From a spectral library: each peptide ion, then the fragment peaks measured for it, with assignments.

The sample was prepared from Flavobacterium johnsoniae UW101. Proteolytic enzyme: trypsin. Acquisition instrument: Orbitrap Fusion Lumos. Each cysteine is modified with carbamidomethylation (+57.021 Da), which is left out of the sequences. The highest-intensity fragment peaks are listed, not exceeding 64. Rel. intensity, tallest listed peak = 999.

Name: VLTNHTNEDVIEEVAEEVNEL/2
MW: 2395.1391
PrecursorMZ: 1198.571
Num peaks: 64
175.118 65
178.210 70
183.111 73
185.163 54 a2
201.086 175 int. AE
201.122 90 int. EV-CO
214.118 78 int. VN
216.096 107 int. TN
226.081 98 int. NE-H2O
229.118 56 int. EV
241.081 59 int. EE-H2O
243.133 239 y2-H2O
244.092 310 int. NE
259.091 274 int. EE
298.139 75
300.153 57 int. EVA
312.154 70
325.149 86 int. EVN-H2O
326.133 59
330.128 145 int. AEE
340.148 94
343.159 127 int. EVN
358.159 151 y3-NH3
372.176 132 int. IEE
375.185 115 y3
410.203 59
411.222 56 b4-NH3
429.196 150 int. EEVA
482.200 59 int. HTNE
512.737 129
537.312 120 a5
548.273 79
558.239 60
562.270 267 b10++
565.307 124 b5
583.235 54
601.243 70
618.811 113 b11++
658.206 64
666.353 152 b6
683.331 237 b12++
696.294 62
747.855 144 b13++
812.316 107
881.438 63 a8
889.470 83
909.435 135 b8
1006.456 105 b9-H2O
1007.441 130 b9-NH3
1024.463 646 b9
1095.539 129 a10
1105.519 93 b10-H2O
1106.513 127 b10-NH3
1123.531 999 b10
1153.501 54
1184.619 59
1219.593 104 b11-NH3
1236.613 360 b11
1365.658 201 b12
1477.679 80 b13-NH3
1494.694 408 b13
1593.766 124 b14
1664.808 67 b15
1779.203 68
P(correct): 0.98

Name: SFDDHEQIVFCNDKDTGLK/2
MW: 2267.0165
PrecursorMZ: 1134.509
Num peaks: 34
158.558 119
158.992 113
166.205 113
180.937 107
215.975 134
228.027 117
248.391 125
249.179 137
297.572 130
317.218 194 y3
374.745 154
390.105 160 int. CND
406.008 131
418.263 473 y4
510.187 144
533.290 287 y5
574.224 474 a5
602.218 564 b5
629.843 142
661.385 400 y6
703.261 251 a6
731.259 603 b6
748.284 264
859.316 999 b7
944.424 159
972.406 400 b8
1050.483 343 y9
1071.471 391 b9
1117.598 388
1131.667 267
1197.554 455 y10
1296.609 614 y11
1297.630 233
1409.697 227 y12
P(correct): 0.99